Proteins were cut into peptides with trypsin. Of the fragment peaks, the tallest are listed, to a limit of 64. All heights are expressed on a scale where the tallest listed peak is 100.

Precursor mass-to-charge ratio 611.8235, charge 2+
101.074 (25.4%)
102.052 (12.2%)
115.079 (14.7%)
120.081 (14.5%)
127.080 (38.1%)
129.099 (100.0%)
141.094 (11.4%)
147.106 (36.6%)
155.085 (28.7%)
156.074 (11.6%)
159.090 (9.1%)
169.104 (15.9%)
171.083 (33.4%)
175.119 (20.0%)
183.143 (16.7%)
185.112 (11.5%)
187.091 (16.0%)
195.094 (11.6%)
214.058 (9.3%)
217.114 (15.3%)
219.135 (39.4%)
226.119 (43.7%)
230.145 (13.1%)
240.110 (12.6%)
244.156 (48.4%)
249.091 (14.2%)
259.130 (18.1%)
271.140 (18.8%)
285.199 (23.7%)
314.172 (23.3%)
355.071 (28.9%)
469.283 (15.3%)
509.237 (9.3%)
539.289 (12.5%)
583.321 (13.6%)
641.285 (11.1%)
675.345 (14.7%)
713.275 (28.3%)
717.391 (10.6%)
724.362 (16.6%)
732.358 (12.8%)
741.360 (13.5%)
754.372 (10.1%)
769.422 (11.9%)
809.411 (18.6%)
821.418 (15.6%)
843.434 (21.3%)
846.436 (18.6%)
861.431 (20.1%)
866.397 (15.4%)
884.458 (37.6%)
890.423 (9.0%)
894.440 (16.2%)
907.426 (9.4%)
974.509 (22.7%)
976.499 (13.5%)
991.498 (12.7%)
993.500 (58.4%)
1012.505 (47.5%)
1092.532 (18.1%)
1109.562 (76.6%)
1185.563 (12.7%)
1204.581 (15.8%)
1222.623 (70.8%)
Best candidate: LPQDSVNPQPK (confidence 90%)
Modified residues: none
Molecular formula: C53H87N15O18
Precursor error: -2.4 ppm
Intensity explained: 16%
Cleavages seen: 6 of 10
Neutral mass: 1221.632 Da
Order not fixed by the main ion series: S5-V6, P8-K11
Peaks accounted for: 469.283 = y4+, 583.321 = y5+, 769.422 = y7+, 884.458 = y8+, 1012.505 = y9+, 1109.562 = y10+, 754.372 = b7+, 1092.532 = y10-NH3+